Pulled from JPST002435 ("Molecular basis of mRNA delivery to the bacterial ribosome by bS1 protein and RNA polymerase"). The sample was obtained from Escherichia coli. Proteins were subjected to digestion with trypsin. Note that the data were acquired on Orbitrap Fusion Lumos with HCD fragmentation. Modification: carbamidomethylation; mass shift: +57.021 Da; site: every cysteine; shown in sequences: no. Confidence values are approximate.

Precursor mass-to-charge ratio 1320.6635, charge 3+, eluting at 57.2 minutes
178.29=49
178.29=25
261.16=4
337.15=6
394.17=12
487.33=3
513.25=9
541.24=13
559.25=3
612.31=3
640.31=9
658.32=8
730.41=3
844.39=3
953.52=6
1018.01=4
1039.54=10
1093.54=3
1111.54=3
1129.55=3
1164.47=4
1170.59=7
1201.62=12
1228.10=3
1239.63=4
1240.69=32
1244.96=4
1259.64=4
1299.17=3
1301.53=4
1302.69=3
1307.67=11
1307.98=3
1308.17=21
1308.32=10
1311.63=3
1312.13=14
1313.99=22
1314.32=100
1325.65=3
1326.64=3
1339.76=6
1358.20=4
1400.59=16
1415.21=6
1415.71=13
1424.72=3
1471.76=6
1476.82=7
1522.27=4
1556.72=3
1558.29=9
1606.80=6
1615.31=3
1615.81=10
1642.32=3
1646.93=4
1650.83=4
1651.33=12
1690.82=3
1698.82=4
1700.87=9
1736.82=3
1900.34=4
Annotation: 953.52 (y17^2) | 1039.54 (y19^2) | 1170.59 (y21^2) | 1228.10 (y22^2) | 1240.69 (y11) | 1312.13 (y24^2) | 1339.76 (y12) | 1476.82 (y13) | 1646.93 (y15) | 1690.82 (y31-17^2)
Sequence: AIQLHPLVCAAYN(-nh3)ADFDGDQMAVHVPLTLEAQLEAR (0.35)
Neutral mass: 3958.969 Da